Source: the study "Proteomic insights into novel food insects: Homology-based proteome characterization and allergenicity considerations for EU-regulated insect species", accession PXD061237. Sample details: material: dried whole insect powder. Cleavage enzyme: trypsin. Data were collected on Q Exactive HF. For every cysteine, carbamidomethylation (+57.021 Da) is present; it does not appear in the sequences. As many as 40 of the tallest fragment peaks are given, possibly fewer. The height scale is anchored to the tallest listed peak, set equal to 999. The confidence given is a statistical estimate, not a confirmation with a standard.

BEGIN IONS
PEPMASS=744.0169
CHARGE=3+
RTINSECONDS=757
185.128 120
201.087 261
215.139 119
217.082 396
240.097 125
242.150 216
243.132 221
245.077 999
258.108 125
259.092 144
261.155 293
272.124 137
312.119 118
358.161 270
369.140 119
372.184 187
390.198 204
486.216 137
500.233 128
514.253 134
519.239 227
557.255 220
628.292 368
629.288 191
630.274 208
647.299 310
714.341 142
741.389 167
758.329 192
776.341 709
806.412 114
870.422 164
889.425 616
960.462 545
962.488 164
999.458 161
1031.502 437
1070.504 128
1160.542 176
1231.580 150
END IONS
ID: DELQAALEEAEAALEQEENK (0.99)
Modifications: none; Calculated mass: 2229.0285 Da; Explained intensity: 90%; Cleavages seen: 16 of 19; Order not fixed by the main ion series: D1-E2, L7-E8, N19-K20
Fragment annotation:
185.13,internal-AL
201.09,internal-EA
215.14,internal-EL-CO
217.08,a_2+
240.10,internal-EQ-H2O
242.15,internal-LQ
243.13,internal-EL
245.08,b_2+
258.11,internal-EQ
259.09,internal-EE
261.16,y_2+
272.12,internal-AEA
358.16,b_3+
372.18,y_3-H2O+
390.20,y_3+
486.22,b_4+
500.23,internal-LEQE
519.24,y_4+
557.26,b_5+
628.29,b_6+
629.29,y_5-H2O+
630.27,y_5-NH3+
647.30,y_5+
758.33,y_6-H2O+
776.34,y_6+
870.42,b_8+
889.43,y_7+
960.46,y_8+
999.46,b_9+
1031.50,y_9+
1070.50,b_10+
1160.54,y_10+
1231.58,y_11+